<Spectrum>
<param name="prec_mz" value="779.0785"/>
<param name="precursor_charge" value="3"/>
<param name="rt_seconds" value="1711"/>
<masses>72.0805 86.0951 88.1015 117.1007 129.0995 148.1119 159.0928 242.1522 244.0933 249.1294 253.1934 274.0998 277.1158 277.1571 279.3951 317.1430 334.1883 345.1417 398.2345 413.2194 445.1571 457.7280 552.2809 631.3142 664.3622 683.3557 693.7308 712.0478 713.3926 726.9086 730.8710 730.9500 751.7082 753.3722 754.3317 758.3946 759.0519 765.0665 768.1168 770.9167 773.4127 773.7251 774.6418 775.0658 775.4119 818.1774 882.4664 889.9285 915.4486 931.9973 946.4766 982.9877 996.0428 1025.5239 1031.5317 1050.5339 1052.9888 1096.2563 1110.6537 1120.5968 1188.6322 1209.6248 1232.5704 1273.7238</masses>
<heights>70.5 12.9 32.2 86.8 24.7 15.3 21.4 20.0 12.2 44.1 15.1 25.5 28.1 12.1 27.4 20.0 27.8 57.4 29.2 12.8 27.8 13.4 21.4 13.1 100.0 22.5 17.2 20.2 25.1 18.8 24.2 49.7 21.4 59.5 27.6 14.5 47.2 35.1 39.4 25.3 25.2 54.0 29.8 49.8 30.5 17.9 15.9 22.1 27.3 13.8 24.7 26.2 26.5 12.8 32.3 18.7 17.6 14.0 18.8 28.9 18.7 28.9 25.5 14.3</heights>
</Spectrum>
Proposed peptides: unidentified
Observed mass: 2334.214 Da

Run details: The peptides come from proteins digested with trypsin. Fragment ions were generated by CID.